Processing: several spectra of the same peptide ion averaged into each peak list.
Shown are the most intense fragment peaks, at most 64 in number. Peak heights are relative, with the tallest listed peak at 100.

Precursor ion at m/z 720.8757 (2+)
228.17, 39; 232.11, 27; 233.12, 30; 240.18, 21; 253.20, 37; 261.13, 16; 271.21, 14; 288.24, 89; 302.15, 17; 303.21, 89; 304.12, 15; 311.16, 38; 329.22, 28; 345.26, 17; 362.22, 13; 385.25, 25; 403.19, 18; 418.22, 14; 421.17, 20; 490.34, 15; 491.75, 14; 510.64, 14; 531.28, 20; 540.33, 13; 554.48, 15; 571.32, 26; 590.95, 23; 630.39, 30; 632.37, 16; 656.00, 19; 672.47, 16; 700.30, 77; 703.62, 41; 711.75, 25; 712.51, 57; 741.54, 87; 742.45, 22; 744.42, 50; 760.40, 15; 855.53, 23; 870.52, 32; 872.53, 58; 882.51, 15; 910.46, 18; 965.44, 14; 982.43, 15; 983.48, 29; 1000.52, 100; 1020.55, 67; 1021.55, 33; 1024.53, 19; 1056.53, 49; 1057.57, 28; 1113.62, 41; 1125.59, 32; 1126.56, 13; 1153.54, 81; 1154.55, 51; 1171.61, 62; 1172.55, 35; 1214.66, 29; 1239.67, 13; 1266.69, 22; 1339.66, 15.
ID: LRDGEEPLNELR [high, 99%]
Modifications: none; Elemental formula: C60H101N19O22; Theoretical neutral mass: 1439.7369 Da; Order taken from the database: L1-R2, G4-E5, P7-L8
Fragment ions: y(2) (288.24), y(6) (741.54), b(10) (1153.54), b(6) (700.30), y(10) (1171.61), b(10) M+1 (1154.55), y(9) (1056.53), b(2)-NH3 (253.20), y(10) M+1 (1172.55), y(7) (870.52), y(9) M+1 (1057.57), b(5) (571.32), prec-H2O^2 (711.75), b(3) (385.25), y(6) M+1 (742.45), b(11) (1266.69), y(4) (531.28), b(9) (1024.53), b(8) (910.46), a(8) (882.51), y(2)-NH3 (271.21)

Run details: The sample is from Escherichia coli. Fragmentation | HCD. The fragment scans are low resolution (about ±0.5 m/z).